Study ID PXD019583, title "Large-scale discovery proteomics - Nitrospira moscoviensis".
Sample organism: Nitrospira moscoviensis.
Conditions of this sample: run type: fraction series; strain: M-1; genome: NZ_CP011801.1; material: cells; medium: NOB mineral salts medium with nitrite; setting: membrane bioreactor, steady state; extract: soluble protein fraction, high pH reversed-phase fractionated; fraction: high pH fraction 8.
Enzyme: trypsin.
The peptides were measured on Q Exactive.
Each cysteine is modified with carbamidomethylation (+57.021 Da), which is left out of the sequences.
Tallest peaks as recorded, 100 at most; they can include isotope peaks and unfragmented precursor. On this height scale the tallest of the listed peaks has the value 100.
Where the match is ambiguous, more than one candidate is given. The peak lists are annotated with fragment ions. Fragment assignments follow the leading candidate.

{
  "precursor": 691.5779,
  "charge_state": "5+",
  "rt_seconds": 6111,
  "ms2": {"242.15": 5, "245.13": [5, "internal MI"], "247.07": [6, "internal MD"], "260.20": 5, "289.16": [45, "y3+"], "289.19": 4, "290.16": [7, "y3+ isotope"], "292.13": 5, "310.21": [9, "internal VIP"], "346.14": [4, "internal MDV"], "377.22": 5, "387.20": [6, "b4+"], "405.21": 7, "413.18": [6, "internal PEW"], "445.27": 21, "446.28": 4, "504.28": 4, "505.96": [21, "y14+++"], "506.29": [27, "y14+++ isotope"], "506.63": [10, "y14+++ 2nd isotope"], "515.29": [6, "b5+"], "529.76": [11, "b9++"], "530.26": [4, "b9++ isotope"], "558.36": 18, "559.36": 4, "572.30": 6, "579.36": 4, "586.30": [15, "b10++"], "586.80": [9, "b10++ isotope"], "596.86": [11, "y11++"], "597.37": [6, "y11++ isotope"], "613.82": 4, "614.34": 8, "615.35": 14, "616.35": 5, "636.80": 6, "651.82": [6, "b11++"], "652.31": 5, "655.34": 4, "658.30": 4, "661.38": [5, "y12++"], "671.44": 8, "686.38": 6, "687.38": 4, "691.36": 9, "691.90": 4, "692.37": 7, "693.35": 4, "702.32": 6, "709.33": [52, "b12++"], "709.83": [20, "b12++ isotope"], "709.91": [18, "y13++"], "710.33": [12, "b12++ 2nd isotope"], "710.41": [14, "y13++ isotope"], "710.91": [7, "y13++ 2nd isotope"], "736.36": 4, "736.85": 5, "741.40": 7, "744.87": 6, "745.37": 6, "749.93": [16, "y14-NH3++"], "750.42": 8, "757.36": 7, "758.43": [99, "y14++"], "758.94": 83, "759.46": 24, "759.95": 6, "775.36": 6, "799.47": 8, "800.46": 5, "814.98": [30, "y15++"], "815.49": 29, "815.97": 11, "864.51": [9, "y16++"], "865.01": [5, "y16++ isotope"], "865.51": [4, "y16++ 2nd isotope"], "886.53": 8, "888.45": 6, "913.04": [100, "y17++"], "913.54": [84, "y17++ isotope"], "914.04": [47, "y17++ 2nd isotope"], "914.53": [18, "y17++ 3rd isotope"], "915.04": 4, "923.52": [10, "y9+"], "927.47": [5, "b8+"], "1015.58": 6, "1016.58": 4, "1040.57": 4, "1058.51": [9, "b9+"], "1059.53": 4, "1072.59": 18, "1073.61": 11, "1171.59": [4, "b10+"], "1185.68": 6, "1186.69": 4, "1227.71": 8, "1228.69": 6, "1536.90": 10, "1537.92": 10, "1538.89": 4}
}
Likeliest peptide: KSGNKPEWMIMDVIPVLPPELRPLVPLDGGR - confident, 99%
Mods: none | Elemental formula: C157H257N41O42S2 | Share of listed intensity explained: 60% | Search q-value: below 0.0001 | Protein: DNA-directed RNA polymerase subunit beta' (rpoC, A0A0K2G9J9) | Position in protein: 230-260 | Order taken from the database: K1-N4, P6-W8, V13-I14, L21-R22, P23-D28, G29-R31